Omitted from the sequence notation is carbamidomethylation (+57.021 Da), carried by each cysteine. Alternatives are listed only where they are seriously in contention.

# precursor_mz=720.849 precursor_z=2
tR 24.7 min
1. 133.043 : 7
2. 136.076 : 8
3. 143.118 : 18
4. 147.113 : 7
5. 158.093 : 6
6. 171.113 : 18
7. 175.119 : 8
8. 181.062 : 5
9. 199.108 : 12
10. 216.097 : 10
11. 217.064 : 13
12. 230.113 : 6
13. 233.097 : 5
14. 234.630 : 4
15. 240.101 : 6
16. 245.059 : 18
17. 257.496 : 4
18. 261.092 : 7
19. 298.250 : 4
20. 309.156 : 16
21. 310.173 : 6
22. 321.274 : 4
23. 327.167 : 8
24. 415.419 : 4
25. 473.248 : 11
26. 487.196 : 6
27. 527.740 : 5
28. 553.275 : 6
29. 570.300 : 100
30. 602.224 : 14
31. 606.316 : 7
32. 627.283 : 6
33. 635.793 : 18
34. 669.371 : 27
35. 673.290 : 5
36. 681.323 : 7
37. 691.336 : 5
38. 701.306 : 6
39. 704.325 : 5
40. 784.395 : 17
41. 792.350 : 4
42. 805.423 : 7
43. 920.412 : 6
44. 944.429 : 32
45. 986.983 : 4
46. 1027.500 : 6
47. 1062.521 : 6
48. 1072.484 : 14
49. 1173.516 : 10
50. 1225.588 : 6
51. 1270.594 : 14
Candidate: AVPTQCDVPPNSR
Posterior probability: 99%
Formula: C59H97N19O21S
Monoisotopic mass: 1439.6827 Da
Matched intensity: 68%
Bonds covered: 9 of 12
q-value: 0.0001
From protein: Lysosomal alpha-glucosidase (GAA, P10253)
Position in protein: 77-89
Species: Homo sapiens
Precursor neutral mass: 1439.683 Da
Fragment assignments: 133.043 [immonium C(cam)] | 143.118 [a_2] | 158.093 [y_1-NH3] | 171.113 [b_2] | 175.119 [y_1] | 199.108 [internal PT] | 230.113 [internal TQ] | 309.156 [internal PPN] | 327.167 [internal PTQ] | 473.248 [y_4] | 487.196 [internal PTQC] | 527.740 [y_9-H2O++] | 553.275 [y_5-NH3] | 570.300 [y_5] | 602.224 [internal PTQCD] | 627.283 [y_11-NH3++] | 635.793 [y_11++] | 669.371 [y_6] | 784.395 [y_7] | 944.429 [y_8] | 1072.484 [y_9] | 1173.516 [y_10] | 1270.594 [y_11]

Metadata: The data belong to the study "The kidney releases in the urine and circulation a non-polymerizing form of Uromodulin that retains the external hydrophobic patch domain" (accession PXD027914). The origin of the sample is Homo sapiens. Conditions of this sample: material: urine; method: Orbitrap Exploris 480, FAIMS 3 compensation voltages, 180 min gradient. The digesting enzyme was trypsin. Fragmentation was carried out by HCD.